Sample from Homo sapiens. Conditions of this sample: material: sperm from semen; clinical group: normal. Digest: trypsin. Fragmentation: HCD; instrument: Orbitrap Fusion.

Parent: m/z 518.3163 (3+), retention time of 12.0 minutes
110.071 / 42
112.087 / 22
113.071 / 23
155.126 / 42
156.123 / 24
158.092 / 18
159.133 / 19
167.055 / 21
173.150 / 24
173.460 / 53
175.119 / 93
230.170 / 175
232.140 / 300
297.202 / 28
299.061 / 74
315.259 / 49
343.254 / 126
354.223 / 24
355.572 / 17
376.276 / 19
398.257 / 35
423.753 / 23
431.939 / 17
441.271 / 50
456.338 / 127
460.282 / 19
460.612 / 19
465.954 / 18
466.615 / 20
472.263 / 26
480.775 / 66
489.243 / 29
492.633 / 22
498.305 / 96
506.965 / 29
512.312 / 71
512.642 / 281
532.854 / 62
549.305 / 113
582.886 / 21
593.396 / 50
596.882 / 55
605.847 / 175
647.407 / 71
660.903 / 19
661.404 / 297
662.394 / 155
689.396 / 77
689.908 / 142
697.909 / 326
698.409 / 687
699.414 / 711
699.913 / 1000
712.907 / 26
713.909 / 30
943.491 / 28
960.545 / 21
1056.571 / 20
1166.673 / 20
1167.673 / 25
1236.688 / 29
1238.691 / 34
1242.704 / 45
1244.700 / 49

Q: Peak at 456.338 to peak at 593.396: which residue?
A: Gap of 137.058 observed, consistent with residue mass 137.059 for histidine (H).

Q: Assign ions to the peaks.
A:
175.119,y1 +R
232.140,y2 +G
489.243,y4 +QE
423.753,y5++ +K[+229.1629]
960.545,y6 +N
480.775,y6++
549.305,y7++ +H
605.847,y8++ +L
343.254,b1 +[+229.1629]-L
456.338,b2 +L
593.396,b3 +H
297.202,b3++
354.223,b4++ +N
532.854,b5++ +K[+229.1629]
596.882,b6++ +Q
661.404,b7++ +E
689.908,b8++ +G
158.092,y1-NH3
472.263,y6-NH3++
315.259,a1
512.312,prec-H2O+++
512.642,prec-NH3+++
110.071,immonium H
112.087,immonium R-NH3
230.170,whole tag

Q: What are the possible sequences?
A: [+229.1629]-LLHNK[+229.1629]QEGR
Conf.: near certain

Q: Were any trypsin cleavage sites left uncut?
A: Cleavage was missed after K5, for a total of 1.

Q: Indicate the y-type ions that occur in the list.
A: y1, y2, y4, y5, y6, y7 and y8.

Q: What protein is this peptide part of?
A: Semenogelin-1 (SEMG1, P04279), residues 106 to 114.

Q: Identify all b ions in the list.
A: b1, b2, b3, b4, b5, b6, b7 and b8.